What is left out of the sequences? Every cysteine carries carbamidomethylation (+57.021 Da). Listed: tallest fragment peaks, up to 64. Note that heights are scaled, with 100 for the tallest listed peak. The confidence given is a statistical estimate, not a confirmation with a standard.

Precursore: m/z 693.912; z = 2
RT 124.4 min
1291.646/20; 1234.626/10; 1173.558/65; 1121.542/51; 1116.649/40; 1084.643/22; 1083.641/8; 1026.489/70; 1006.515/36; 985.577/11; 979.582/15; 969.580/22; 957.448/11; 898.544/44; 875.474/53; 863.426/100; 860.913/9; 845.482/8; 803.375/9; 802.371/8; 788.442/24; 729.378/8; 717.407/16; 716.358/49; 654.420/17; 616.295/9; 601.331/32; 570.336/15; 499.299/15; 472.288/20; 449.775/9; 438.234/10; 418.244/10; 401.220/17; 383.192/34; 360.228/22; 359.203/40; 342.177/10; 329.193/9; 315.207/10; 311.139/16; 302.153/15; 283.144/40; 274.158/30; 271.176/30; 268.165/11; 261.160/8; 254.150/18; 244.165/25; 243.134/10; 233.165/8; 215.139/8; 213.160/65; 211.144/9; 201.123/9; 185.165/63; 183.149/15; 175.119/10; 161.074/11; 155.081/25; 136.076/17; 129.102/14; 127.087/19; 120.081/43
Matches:
1) VK[Carbamyl]FAPIVLTMPK 0.40
2) something unlisted 0.60
Precursor neutral mass: 1385.809 Da
Identified fragments:
y2: 244.165
y8: 898.544
y8²⁺: 449.775
y9: 969.580
y10: 1116.649
b2: 271.176
b3: 418.244
y1-H2O: 129.102
b2-NH3: 254.150
b3-NH3: 401.220
imm(F): 120.081

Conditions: Sample: Homo sapiens. Conditions of this sample: material: intervertebral disc; extract: 4M guanidine hydrochloride extract, tryptic peptides; fraction: high pH reversed-phase fraction 2. Protein cleavage by trypsin. Data were collected with HCD fragmentation on Orbitrap Fusion Lumos.